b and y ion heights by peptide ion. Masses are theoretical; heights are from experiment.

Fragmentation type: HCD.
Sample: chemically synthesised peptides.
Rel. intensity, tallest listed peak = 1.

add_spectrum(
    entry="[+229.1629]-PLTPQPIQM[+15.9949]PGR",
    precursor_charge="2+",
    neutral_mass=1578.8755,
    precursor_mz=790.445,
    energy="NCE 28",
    peaks=[
    (541.355,1.00,"b3"),
    (440.307,0.46,"b2"),
    (1039.535,0.35,"y9"),
    (766.466,0.27,"b5"),
    (329.193,0.16,"y3"),
    (814.424,0.09,"y7"),
    (1140.583,0.08,"y10"),
    (175.119,0.07,"y1"),
    (1251.697,0.04,"b9"),
    (476.229,0.03,"y4"),
    (327.223,0.02,"b1"),
    (604.287,0.02,"y5"),
    (942.483,0.02,"y8"),
    (1253.667,0.02,"y11"),
    (1405.771,0.02,"b11"),
    (520.271,0.01,"y9^2")
]
)

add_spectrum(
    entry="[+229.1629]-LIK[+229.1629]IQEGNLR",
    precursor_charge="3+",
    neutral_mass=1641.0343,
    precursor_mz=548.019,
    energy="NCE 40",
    peaks=[
    (175.119,1.00,"y1"),
    (677.927,0.79,"b8^2"),
    (343.254,0.66,"b1"),
    (407.302,0.62,"b3^2"),
    (459.267,0.62,"y4"),
    (463.844,0.50,"b4^2"),
    (527.873,0.42,"b5^2"),
    (650.401,0.42,"y9^2"),
    (620.905,0.41,"b7^2"),
    (829.453,0.35,"y7"),
    (716.369,0.34,"y6"),
    (456.338,0.33,"b2"),
    (592.394,0.32,"b6^2"),
    (734.469,0.25,"b9^2"),
    (593.859,0.23,"y8^2"),
    (588.310,0.16,"y5"),
    (288.203,0.10,"y2"),
    (1186.711,0.07,"y8"),
    (402.246,0.04,"y3"),
    (926.680,0.03,"b4")
]
)

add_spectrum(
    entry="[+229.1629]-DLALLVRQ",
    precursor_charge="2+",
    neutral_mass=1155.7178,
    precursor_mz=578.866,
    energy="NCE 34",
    peaks=[
    (515.330,1.00,"y4"),
    (505.832,0.61,"b7^2"),
    (642.402,0.35,"b4"),
    (755.486,0.28,"b5"),
    (345.197,0.27,"b1"),
    (529.318,0.19,"b3"),
    (812.535,0.16,"y7"),
    (147.076,0.10,"y1"),
    (854.555,0.10,"b6"),
    (458.281,0.09,"b2"),
    (699.451,0.08,"y6"),
    (303.178,0.05,"y2"),
    (628.414,0.05,"y5"),
    (402.246,0.03,"y3")
]
)

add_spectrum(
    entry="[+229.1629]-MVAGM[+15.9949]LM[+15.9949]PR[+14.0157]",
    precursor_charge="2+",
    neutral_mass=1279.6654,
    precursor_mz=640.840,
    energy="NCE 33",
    peaks=[
    (361.211,1.00,"b1"),
    (460.279,0.61,"b2"),
    (995.493,0.47,"b7"),
    (588.338,0.38,"b4"),
    (735.373,0.38,"b5"),
    (531.316,0.32,"b3"),
    (848.457,0.27,"b6"),
    (286.187,0.22,"y2"),
    (189.135,0.16,"y1"),
    (920.469,0.16,"y8"),
    (821.401,0.13,"y7"),
    (750.364,0.10,"y6"),
    (546.307,0.08,"y4"),
    (433.223,0.06,"y3")
]
)

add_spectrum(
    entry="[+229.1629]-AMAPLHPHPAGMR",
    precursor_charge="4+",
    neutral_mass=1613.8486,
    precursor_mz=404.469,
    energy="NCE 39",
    peaks=[
    (301.207,1.00,"b1"),
    (432.248,0.96,"b2"),
    (503.285,0.93,"b3"),
    (531.271,0.82,"y5"),
    (175.119,0.79,"y1"),
    (434.218,0.54,"y4"),
    (765.382,0.39,"y7"),
    (713.422,0.29,"b5"),
    (363.181,0.27,"y3"),
    (600.338,0.16,"b4"),
    (668.330,0.12,"y6"),
    (266.139,0.10,"y5^2"),
    (474.270,0.08,"b7^2"),
    (334.668,0.05,"y6^2"),
    (850.481,0.03,"b6"),
    (306.159,0.02,"y2"),
    (425.744,0.02,"b6^2")
]
)

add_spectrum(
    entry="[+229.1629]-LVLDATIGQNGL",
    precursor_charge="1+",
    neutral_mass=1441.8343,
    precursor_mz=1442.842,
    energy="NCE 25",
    peaks=[
    (670.434,1.00,"b4"),
    (955.603,0.95,"b7"),
    (842.518,0.78,"b6"),
    (741.471,0.47,"b5"),
    (1140.683,0.46,"b9"),
    (1254.725,0.36,"b10"),
    (1012.624,0.34,"b8"),
    (555.407,0.26,"b3"),
    (442.323,0.23,"b2"),
    (1311.747,0.18,"b11"),
    (343.254,0.15,"b1"),
    (601.330,0.06,"y6"),
    (1100.595,0.06,"y11"),
    (1001.526,0.05,"y10"),
    (702.378,0.03,"y7")
]
)

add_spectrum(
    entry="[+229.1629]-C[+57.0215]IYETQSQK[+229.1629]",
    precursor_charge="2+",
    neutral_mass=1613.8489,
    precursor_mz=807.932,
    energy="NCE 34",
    peaks=[
    (390.201,1.00,"b1"),
    (376.276,0.95,"y1"),
    (820.473,0.76,"y5"),
    (591.366,0.70,"y3"),
    (795.391,0.67,"b4"),
    (503.285,0.46,"b2"),
    (666.348,0.41,"b3"),
    (719.425,0.37,"y4"),
    (1112.578,0.37,"y7"),
    (504.334,0.36,"y2"),
    (949.515,0.27,"y6"),
    (896.439,0.23,"b5"),
    (1024.497,0.22,"b6"),
    (1225.663,0.22,"y8"),
    (1239.588,0.17,"b8"),
    (1111.529,0.16,"b7")
]
)

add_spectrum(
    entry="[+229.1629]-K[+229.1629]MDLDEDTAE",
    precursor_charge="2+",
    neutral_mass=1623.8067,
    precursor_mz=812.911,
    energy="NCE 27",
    peaks=[
    (653.342,1.00,"b7^2"),
    (703.866,0.56,"b8^2"),
    (531.307,0.52,"b5^2"),
    (739.384,0.47,"b9^2"),
    (595.828,0.14,"b6^2"),
    (833.496,0.06,"b3"),
    (219.098,0.05,"y2"),
    (148.060,0.04,"y1"),
    (587.428,0.03,"b1"),
    (1061.607,0.03,"b5"),
    (1305.676,0.03,"b7"),
    (320.145,0.02,"y3"),
    (1190.649,0.02,"b6"),
    (792.326,0.01,"y7"),
    (946.580,0.01,"b4")
]
)

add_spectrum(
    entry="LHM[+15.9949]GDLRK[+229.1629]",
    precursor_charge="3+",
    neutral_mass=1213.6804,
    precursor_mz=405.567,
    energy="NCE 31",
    peaks=[
    (323.234,1.00,"y3^2"),
    (251.150,0.19,"b2"),
    (482.776,0.16,"y6^2"),
    (376.276,0.08,"y1"),
    (409.258,0.07,"y5^2"),
    (551.305,0.04,"y7^2"),
    (570.234,0.04,"b5"),
    (398.186,0.01,"b3")
]
)

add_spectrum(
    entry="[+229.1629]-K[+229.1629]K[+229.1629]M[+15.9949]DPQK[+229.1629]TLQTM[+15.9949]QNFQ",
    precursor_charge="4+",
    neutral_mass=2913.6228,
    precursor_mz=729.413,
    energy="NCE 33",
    peaks=[
    (603.878,1.00,"b4^2"),
    (402.921,0.89,"b4^3"),
    (147.076,0.65,"y1"),
    (711.107,0.46,"b10^3"),
    (294.145,0.40,"y2"),
    (874.502,0.40,"b14^3"),
    (793.802,0.37,"b12^3"),
    (744.790,0.30,"b11^3"),
    (668.421,0.21,"b9^3"),
    (836.488,0.20,"b13^3"),
    (597.044,0.10,"b7^3"),
    (630.727,0.10,"b8^3"),
    (923.525,0.08,"b15^3"),
    (408.188,0.04,"y3")
]
)

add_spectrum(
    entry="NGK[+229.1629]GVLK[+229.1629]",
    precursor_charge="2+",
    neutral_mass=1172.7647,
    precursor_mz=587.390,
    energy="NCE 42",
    peaks=[
    (376.276,1.00,"y1"),
    (489.360,0.52,"y2"),
    (685.419,0.41,"b5"),
    (645.450,0.37,"y4"),
    (586.351,0.31,"b4"),
    (529.330,0.30,"b3"),
    (798.503,0.22,"b6"),
    (530.368,0.20,"y6^2"),
    (588.428,0.12,"y3"),
    (501.857,0.07,"y5^2"),
    (172.072,0.02,"b2"),
    (343.213,0.02,"b5^2")
]
)

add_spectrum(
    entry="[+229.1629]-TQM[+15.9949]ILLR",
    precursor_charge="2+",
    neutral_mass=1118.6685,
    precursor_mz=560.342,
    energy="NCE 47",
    peaks=[
    (175.119,1.00,"y1"),
    (459.276,0.44,"b2"),
    (331.218,0.23,"b1"),
    (606.312,0.13,"b3"),
    (401.287,0.10,"y3"),
    (514.371,0.10,"y4"),
    (288.203,0.09,"y2"),
    (719.396,0.03,"b4")
]
)